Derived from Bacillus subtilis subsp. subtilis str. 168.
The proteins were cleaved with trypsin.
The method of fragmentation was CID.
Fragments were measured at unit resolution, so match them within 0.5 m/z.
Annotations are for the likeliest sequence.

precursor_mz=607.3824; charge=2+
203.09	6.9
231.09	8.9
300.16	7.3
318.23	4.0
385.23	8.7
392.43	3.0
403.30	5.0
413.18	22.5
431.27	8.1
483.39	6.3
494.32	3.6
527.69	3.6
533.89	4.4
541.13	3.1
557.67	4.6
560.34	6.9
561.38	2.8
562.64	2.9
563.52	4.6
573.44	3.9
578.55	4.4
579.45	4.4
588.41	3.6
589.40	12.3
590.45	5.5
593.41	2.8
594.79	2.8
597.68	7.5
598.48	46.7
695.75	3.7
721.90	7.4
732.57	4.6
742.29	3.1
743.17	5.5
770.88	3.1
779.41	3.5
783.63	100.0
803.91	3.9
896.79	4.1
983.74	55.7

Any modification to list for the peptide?
No, there is none to report.

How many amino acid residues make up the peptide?
11 residues.

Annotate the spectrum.
783.63: y7
392.43: y7(2+)
896.79: y8 +I
983.74: y9 +S
231.09: b2 +VM
318.23: b3 +S
431.27: b4 +I
300.16: b3-H2O
413.18: b4-H2O
403.30: a4
598.48: parent-H2O(2+)

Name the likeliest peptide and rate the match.
VMSIPTLLVLK - 99%

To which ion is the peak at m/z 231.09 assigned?
Ion: b2. m/z: 231.09. Corresponds to the first 2 residues (VM), charge 1+.

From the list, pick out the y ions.
y7, y8 and y9.

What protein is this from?
Thioredoxin (trxA, P14949), residues 69 to 79.